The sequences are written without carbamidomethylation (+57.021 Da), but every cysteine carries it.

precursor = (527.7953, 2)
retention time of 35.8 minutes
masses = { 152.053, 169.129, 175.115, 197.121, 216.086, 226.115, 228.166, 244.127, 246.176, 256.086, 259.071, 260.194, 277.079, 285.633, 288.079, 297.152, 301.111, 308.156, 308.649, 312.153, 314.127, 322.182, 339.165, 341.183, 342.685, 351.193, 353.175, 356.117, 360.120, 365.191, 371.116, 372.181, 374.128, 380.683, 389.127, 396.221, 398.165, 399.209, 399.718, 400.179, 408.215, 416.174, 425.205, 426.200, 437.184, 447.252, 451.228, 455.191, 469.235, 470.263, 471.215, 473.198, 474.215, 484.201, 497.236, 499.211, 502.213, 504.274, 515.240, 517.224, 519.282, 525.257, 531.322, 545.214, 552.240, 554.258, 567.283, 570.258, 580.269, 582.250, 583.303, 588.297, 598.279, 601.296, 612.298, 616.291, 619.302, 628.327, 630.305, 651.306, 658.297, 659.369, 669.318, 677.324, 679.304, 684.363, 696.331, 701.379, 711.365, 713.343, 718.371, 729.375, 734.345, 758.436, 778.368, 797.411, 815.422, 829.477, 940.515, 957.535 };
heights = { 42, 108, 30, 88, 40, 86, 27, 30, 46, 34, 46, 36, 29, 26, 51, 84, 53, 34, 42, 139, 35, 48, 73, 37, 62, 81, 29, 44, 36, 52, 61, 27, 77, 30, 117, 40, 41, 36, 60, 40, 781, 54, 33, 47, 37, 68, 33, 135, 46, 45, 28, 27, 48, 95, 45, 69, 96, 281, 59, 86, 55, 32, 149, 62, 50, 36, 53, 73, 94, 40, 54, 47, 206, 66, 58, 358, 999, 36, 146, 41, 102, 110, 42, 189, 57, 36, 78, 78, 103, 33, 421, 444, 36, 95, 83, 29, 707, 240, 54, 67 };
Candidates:
- PQAVGNEVLK	very likely, 85%
PTMs: none; Calculated mass: 1053.5819 Da; Mass error: -5.5 ppm; Bonds covered: 7 of 9; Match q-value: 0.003; Taxon: Pseudomonas phage; Observed mass: 1053.576 Da
Peak assignments: 829.48 = y8, 659.37 = y6, 758.44 = y7, 226.12 = b2, 297.15 = b3, 778.37 = b8-NH3, 696.33 = b7, 957.54 = y9, 679.30 = b7-NH3, 519.28 = precursor-NH3^2, 940.52 = y9-NH3, 567.28 = b6, 470.26 = y9-H2O^2, 396.22 = b4, 260.19 = y2

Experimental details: The sample was sourced from Pseudomonas phage LUZ19. Digestion of the proteins employed trypsin. Acquisition was done on impact II.